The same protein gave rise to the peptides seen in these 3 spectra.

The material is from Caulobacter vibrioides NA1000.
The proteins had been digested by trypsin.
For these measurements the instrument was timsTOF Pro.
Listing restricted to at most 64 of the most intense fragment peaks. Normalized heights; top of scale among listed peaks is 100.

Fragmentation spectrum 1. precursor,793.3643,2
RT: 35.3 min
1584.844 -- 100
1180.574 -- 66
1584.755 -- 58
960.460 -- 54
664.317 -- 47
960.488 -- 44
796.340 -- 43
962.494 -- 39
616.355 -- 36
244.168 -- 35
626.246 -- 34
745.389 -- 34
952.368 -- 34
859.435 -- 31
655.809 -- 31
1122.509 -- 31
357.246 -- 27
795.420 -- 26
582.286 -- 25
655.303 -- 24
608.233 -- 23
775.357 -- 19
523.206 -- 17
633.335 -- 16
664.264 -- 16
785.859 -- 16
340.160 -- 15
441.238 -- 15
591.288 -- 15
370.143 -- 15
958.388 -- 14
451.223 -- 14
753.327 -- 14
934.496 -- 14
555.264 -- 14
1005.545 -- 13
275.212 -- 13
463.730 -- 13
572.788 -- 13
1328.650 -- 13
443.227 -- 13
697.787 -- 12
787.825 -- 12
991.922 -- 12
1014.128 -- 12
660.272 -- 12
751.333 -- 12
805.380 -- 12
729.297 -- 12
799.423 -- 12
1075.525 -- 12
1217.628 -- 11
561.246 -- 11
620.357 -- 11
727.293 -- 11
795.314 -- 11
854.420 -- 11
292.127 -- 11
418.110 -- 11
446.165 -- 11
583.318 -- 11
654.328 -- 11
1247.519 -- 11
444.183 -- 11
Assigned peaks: 244.168 (y2 +PK), 357.246 (y3 +I), 616.355 (y5 +MQ), 745.389 (y6 +E), 859.435 (y7 +N), 960.488 (y8 +T), 1180.574 (y10 +GY), 664.317 (y11 2+ +F), 626.246 (b5), 727.293 (b6 +T), 655.809 (y11-NH3 2+), 446.165 (b4-NH3), 608.233 (b5-H2O), 952.368 (b8-H2O)
Leading candidate: EQ(deam)FGYTNEMQIPK
Est. probability: 0.99

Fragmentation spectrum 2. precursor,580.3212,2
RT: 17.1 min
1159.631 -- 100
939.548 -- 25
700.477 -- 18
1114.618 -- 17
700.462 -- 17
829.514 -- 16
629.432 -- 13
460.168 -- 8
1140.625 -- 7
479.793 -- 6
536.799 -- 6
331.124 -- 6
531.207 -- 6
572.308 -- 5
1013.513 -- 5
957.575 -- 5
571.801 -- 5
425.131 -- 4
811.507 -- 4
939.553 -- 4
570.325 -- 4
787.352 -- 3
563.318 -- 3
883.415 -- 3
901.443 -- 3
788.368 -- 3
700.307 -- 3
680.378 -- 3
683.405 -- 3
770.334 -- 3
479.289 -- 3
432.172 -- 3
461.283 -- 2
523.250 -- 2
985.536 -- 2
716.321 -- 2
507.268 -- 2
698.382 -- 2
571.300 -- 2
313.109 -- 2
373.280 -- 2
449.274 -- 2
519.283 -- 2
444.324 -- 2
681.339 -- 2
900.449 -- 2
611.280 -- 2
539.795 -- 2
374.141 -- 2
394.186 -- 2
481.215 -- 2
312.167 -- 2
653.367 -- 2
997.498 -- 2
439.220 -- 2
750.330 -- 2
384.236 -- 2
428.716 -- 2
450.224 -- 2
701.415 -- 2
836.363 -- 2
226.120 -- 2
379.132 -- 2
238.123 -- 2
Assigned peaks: 373.280 (y3 +LLK), 444.324 (y4 +A), 629.432 (y5 +K(cam)), 700.477 (y6 +A), 829.514 (y7 +E), 957.575 (y8 +Q), 479.289 (y8 2+), 536.799 (y9 2+ +D), 331.124 (b3 +SDQ), 460.168 (b4 +E), 531.207 (b5 +A), 716.321 (b6 +K(cam)), 787.352 (b7 +A), 394.186 (b7 2+), 900.449 (b8 +L), 1013.513 (b9 +L), 507.268 (b9 2+), 811.507 (y7-H2O), 939.553 (y8-H2O), 313.109 (b3-H2O), 770.334 (b7-NH3), 883.415 (b8-NH3), 432.172 (a4), 985.536 (a9), 571.801 (precursor-NH3 2+), 1159.631 (precursor), 572.308 (precursor-NH3 2+ M+1)
Leading candidate: SDQEAK(cam)ALLK
Est. probability: 0.90

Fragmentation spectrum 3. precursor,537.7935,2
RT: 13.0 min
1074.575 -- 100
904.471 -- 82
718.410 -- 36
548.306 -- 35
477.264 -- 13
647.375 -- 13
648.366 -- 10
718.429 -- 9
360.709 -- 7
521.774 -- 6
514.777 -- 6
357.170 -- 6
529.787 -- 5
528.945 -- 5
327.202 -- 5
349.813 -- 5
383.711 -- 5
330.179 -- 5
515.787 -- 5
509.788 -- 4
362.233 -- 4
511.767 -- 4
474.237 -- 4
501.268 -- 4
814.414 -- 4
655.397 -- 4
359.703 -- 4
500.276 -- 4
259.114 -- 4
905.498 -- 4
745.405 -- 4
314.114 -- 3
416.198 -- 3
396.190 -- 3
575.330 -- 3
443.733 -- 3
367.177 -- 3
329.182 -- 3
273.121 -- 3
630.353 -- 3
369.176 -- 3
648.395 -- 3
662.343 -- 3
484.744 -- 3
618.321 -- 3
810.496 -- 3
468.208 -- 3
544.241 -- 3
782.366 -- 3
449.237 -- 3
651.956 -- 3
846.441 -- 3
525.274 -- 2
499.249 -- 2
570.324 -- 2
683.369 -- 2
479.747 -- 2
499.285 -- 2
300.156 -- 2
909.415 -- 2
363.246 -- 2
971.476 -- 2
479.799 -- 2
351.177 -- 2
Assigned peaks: 362.233 (y3 +SKK), 477.264 (y4 +D), 548.306 (y5 +A), 647.375 (y6 +V), 718.410 (y7 +A), 359.703 (y7 2+), 904.471 (y9 +GE), 357.170 (b4), 630.353 (y6-NH3), 443.733 (y9-H2O 2+), 500.276 (y10-H2O 2+), 782.366 (b9-H2O), 329.182 (a4), 1074.575 (precursor), 300.156 (internal-IGE)
Leading candidate: GIGEAVADSKK
Est. probability: 0.99

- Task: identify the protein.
  Large ribosomal subunit protein uL5 (rplE, B8H4E6).

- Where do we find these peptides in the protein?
  EQFGYTNEMQIPK (24-36), GIGEAVADSKK (45-55), SDQEAKALLK (168-177).

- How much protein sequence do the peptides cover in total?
  Sequence coverage: 34/185 residues, 18%.